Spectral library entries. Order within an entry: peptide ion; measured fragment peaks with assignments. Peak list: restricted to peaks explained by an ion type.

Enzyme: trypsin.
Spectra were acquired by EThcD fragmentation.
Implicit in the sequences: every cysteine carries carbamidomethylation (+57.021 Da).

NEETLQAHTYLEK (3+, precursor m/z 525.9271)
	244.093 (0.132) (b2)
	261.119 (0.045) (c2)
	373.135 (0.050) (b3)
	390.162 (0.092) (c3)
	491.209 (0.162) (c4)
	504.220 (0.209) (b9-NH3^2)
	519.922 (0.048) (parent-H2O^3)
	520.247 (1.000) (parent-NH3^3)
	536.283 (0.144) (z4)
	604.292 (0.083) (c5)
	637.331 (0.169) (z5)
	658.835 (0.099) (z11^2)
	666.843 (0.231) (y11^2)
	723.355 (0.184) (z12^2)
	723.849 (0.418) (c12^2)
	732.351 (0.103) (c6)
	803.388 (0.192) (c7)
	845.425 (0.075) (z7)
	940.447 (0.230) (c8)
	973.484 (0.092) (z8)
	1041.495 (0.136) (c9)
	1086.568 (0.165) (z9)
	1187.615 (0.196) (z10)
	1203.637 (0.076) (y10)
	1204.558 (0.296) (c10)
	1316.658 (0.097) (z11)
	1317.647 (0.172) (c11)
	1446.684 (0.121) (c12)
Reliability: 0.99

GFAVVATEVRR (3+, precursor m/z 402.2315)
	120.081 (0.036) (immonium F)
	177.102 (0.278) (a2)
	205.097 (0.259) (b2)
	272.160 (0.535) (z4^2)
	276.134 (0.091) (b3)
	347.207 (0.040) (a4)
	375.203 (0.073) (b4)
	396.226 (0.115) (parent-H2O^3)
	407.736 (0.069) (z7^2)
	414.269 (0.037) (z3)
	415.746 (0.236) (y7^2)
	457.272 (0.167) (z8^2)
	465.281 (0.293) (y8^2)
	492.790 (0.091) (z9^2)
	500.799 (1.000) (y9^2)
	543.312 (0.109) (z4)
	566.324 (0.155) (z10^2)
	663.382 (0.097) (c7)
	792.426 (0.087) (c8)
	891.491 (0.052) (c9)
	985.580 (0.051) (z9+H)
	1047.594 (0.215) (c10)
	1132.648 (0.048) (z10+H)
Reliability: 0.99

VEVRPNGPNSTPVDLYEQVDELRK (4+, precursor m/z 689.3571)
	400.279 (0.240) (z3)
	529.322 (0.364) (z4)
	581.795 (0.154) (y9-NH3^2)
	638.836 (0.569) (z10^2)
	646.845 (0.203) (y10^2)
	684.854 (0.277) (parent-H2O^4)
	685.104 (0.457) (parent-NH3^4)
	685.353 (0.475) (parent-NH3^4 M+1)
	696.350 (0.489) (z11^2)
	712.410 (0.804) (c6)
	802.421 (0.172) (y13^2)
	804.407 (0.327) (z21^3)
	842.768 (0.352) (y22^3)
	843.103 (0.760) (y22^3 M+1)
	844.934 (1.000) (z14^2)
	852.943 (0.231) (y14^2)
	871.475 (0.544) (z7)
	875.780 (0.174) (c23^3)
	878.454 (0.694) (c16^2)
	880.450 (0.413) (z23^3)
	887.494 (0.282) (y7)
	888.449 (0.420) (z15^2)
	942.976 (0.709) (c17^2)
	943.476 (0.909) (c17^2 M+1)
	980.527 (0.411) (c9)
	1000.519 (0.328) (z8)
	1007.005 (0.203) (c18^2)
	1022.508 (0.756) (z18^2)
	1030.516 (0.215) (y18^2)
	1056.537 (0.252) (c19^2)
	1057.041 (0.379) (c19^2 M+1)
	1067.558 (0.825) (c10)
	1079.529 (0.205) (z19^2)
	1114.052 (0.775) (c20^2)
	1178.574 (0.850) (c21^2)
	1206.106 (0.155) (z21^2)
	1206.608 (0.327) (z21^2 M+1)
	1235.114 (0.726) (c22^2)
	1313.165 (0.771) (c23^2)
	1479.752 (0.560) (c14)
Reliability: 0.99

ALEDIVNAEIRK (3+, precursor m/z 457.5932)
	131.094 (0.046) (z1)
	157.133 (0.165) (a2)
	185.128 (0.249) (b2)
	287.195 (0.089) (z2)
	314.171 (0.032) (b3)
	330.190 (0.011) (c3-H)
	331.198 (0.082) (c3)
	396.219 (0.010) (y10^3)
	400.279 (0.089) (z3)
	415.248 (0.023) (y7^2)
	433.914 (0.027) (y11^3)
	446.225 (0.049) (c4)
	451.589 (0.020) (parent-H2O^3)
	451.924 (0.023) (parent-H2O^3 M+1)
	471.791 (0.011) (y8^2)
	521.294 (0.233) (z9^2)
	529.303 (0.107) (y9^2)
	529.325 (0.049) (z4)
	542.282 (0.012) (b5)
	559.309 (0.033) (c5)
	584.819 (0.019) (y10-H2O^2)
	585.816 (0.037) (z10^2)
	593.825 (1.000) (y10^2)
	600.359 (0.112) (z5)
	621.345 (0.040) (c11^2)
	650.365 (0.035) (y11^2)
	714.402 (0.048) (z6)
	730.420 (0.021) (y6)
	772.420 (0.104) (c7)
	813.470 (0.034) (z7)
	843.457 (0.104) (c8)
	926.554 (0.046) (z8)
	971.491 (0.018) (c9-H)
	972.498 (0.118) (c9)
	1041.580 (0.057) (z9)
	1042.586 (0.086) (z9+H)
	1085.583 (0.157) (c10)
	1241.683 (0.150) (c11)
Reliability: 0.99